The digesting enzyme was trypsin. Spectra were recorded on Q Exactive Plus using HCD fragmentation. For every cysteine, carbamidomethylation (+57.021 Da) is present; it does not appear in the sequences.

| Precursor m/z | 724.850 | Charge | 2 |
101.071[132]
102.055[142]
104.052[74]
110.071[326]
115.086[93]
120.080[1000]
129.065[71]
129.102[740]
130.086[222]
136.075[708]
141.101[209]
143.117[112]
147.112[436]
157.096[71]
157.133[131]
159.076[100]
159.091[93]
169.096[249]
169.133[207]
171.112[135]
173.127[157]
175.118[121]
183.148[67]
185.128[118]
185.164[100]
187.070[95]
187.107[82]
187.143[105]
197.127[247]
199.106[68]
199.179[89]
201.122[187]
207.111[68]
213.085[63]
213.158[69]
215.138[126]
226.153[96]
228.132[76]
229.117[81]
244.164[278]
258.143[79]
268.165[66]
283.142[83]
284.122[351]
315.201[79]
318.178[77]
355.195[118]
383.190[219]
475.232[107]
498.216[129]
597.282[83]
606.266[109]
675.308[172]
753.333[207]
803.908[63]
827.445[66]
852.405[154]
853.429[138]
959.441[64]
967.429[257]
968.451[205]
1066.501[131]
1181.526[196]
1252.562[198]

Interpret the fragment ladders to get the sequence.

Taking the precursor at m/z 724.850 with its charge of 2+, we get a neutral mass of 1447.685 Da.

y ions: C-terminus first, starting mass water plus a proton (19.018):
y1 147.112: +128.094 = K
y2 244.164: +97.052 = P
y3 315.201: +71.037 = A
y4 475.232: +160.031 = C(+57.02)
y5 606.266: +131.034 = M
y6 753.333: +147.067 = F
y7 852.405: +99.072 = V
y8 967.429: +115.024 = D
y9 1066.501: +99.072 = V
y10 1181.526: +115.025 = D
y11 1252.562: +71.036 = A
From the end of the y ladder to the whole peptide (MH+): 196.13 = possibly P + V (order not shown)

Stepping through the b ions from the N-terminus, beginning from a proton (1.007):
b2 197.127: +196.120 = possibly P + V (order not shown)
b3 268.165: +71.038 = A
b4 383.190: +115.025 = D
b6 597.282: +214.092 = possibly D + V (order not shown)

Reading, N- to C-terminus: [196.120 Da]ADVDVFMCAPK (unresolved stretches are given as masses).

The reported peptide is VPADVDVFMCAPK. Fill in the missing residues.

Gap 196.120 -> VP (196.121)
The whole peptide comes to 1447.684 Da, against 1447.685 measured.

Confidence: very high
Assigned peaks: 104.052: M immonium, 120.080: F immonium, 129.102: y1-H2O, 130.086: y1-NH3, 141.101: internal-PA-CO, 147.112: y1, 159.076: internal-AD-CO, 169.096: internal-PA, 169.133: a2, 187.070: internal-AD, 197.127: b2, 226.153: y2-H2O, 244.164: y2, 268.165: b3, 284.122: internal-PAD, 315.201: y3, 355.195: a4, 383.190: b4, 475.232: y4, 498.216: internal-PADVD, 597.282: b6, 606.266: y5, 675.308: y12++, 753.333: y6, 852.405: y7, 967.429: y8, 1066.501: y9, 1181.526: y10, 1252.562: y11